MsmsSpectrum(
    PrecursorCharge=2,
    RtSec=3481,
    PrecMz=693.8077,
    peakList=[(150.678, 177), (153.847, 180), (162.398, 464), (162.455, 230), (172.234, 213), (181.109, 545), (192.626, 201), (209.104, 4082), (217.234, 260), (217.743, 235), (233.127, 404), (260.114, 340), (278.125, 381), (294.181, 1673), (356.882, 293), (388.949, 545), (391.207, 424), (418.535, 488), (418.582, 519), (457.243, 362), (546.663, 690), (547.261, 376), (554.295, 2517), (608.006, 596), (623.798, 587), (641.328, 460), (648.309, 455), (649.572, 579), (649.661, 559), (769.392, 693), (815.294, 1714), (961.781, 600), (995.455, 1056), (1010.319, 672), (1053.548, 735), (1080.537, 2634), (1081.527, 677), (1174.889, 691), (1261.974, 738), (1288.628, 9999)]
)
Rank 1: HAS[Phospho]LEGASPYFK
Probability correct: 0.99
Other possibilities: none in contention
Precursor error: -0.6 ppm; Bonds covered: 6 of 11; Order not shown by the fragments: H1-A2, S3-E5, G6-A7, F11-K12
Labelled peaks: a2 (181.109) | b2 (209.104) | b3-H3PO4 (278.125) | y2 (294.181) | b4-H3PO4 (391.207) | y3 (457.243) | y4 (554.295) | y5 (641.328) | b7-H3PO4 (648.309) | y7 (769.392) | b10-H3PO4 (995.455) | y10-H3PO4 (1080.537)

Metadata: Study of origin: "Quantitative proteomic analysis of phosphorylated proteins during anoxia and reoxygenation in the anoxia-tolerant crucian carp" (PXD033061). Organism of origin: Carassius carassius. The study asks how protein phosphorylation in the brain and liver of the anoxia-tolerant crucian carp changes during anoxia and reoxygenation. Fish were kept 5 days in normoxia, 5 days in anoxia, or 5 days in anoxia followed by 1 day of reoxygenation, and phosphopeptides were quantified label-free. This deposit holds only brain runs. The proteins underwent trypsin digestion. Run on Q Exactive.